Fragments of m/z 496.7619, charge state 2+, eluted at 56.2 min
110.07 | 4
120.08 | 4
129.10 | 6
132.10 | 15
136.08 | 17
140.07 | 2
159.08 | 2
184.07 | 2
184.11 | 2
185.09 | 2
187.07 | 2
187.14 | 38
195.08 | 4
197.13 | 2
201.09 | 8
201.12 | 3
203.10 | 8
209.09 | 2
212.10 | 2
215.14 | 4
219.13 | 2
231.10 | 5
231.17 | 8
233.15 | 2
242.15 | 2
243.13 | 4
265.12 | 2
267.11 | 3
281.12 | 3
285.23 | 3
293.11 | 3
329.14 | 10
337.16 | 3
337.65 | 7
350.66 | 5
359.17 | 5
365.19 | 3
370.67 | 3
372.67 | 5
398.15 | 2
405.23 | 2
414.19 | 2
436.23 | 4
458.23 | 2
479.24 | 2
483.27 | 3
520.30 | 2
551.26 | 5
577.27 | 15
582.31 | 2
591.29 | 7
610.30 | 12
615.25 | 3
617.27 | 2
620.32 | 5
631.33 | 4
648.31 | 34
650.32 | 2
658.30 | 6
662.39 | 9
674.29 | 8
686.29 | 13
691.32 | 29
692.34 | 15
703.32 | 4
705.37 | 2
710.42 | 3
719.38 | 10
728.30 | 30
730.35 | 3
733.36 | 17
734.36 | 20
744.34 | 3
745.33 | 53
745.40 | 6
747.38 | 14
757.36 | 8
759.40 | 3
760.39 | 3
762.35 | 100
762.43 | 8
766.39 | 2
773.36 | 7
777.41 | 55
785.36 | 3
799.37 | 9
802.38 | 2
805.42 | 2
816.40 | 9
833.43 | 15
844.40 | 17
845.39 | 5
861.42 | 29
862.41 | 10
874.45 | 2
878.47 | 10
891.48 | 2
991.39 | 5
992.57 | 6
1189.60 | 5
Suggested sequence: NPDLHNAVL (very strong, 99%)
Modified residues: none
Formula: C43H69N13O14
Theoretical neutral mass: 991.5087 Da
Precursor mass error: +0.6 ppm
Matched intensity: 44%
Backbone bonds with an ion: 6 of 8
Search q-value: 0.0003
Protein: Transcription factor SOX-18 (SOX18, P35713)
Order taken from the database: D3-H5
Peak identities: 132.10 (y1) | 231.17 (y2) | 878.47 (y8) | 212.10 (b2) | 577.27 (b5) | 691.32 (b6) | 762.35 (b7) | 861.42 (b8) | 195.08 (b2-NH3) | 674.29 (b6-NH3) | 337.16 (b6-H2O 2+) | 337.65 (b6-NH3 2+) | 744.34 (b7-H2O) | 745.33 (b7-NH3) | 372.67 (b7-H2O 2+) | 844.40 (b8-NH3) | 184.11 (a2) | 734.36 (a7) | 833.43 (a8) | 436.23 (int(LHNA)) | 648.31 (int(PDLHNA)) | 110.07 (Imm-H)

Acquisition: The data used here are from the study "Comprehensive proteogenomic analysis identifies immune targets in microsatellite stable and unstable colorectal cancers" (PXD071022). The sample originates from Homo sapiens. Conditions of this sample: material: primary tumor tissue (large intestine); clinical group: colorectal adenocarcinoma; extract: HLA class I peptides (W6/32 immunoprecipitation). Digestion enzyme: none used. Recorded on Orbitrap Ascend.